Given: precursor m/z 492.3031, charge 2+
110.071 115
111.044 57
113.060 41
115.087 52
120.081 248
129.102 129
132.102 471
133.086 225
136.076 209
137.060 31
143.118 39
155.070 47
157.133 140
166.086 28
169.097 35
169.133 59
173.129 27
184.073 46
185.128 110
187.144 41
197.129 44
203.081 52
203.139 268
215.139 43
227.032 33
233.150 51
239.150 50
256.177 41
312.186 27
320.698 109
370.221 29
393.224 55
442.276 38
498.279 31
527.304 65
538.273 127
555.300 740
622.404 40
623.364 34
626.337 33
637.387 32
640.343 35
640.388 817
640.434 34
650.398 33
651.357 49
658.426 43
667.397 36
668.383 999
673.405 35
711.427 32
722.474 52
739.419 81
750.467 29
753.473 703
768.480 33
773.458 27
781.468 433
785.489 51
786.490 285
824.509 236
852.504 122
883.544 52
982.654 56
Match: VRNQGIIAL
Confidence in the match: almost certain
Precursor error: -0.7 ppm
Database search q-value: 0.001
Protein match: Non-structural maintenance of chromosomes element 4 homolog A (NSMCE4A, Q9NXX6)
Residues: 347-355
Taxon: Homo sapiens
Neutral mass: 982.592 Da
Fragment annotation: y1 132.102 | y2-H2O 185.128 | y2 203.139 | b2-NH3 239.150 | b2 256.177 | b3 370.221 | b4 498.279 | a5 527.304 | b5-NH3 538.273 | b5 555.300 | a6 640.388 | b6-NH3 651.357 | b6 668.383 | a7 753.473 | b7 781.468 | a8 824.509 | b8 852.504

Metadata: Taxonomy: Homo sapiens. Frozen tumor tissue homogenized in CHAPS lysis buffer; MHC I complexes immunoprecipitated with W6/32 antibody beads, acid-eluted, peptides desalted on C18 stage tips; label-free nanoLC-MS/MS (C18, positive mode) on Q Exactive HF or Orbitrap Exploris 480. The sample: material: lung tumor tissue; clinical group: non-small cell lung carcinoma; extract: MHC class I immunoprecipitation (W6/32), eluted peptides. Prep note: protease digestion skipped.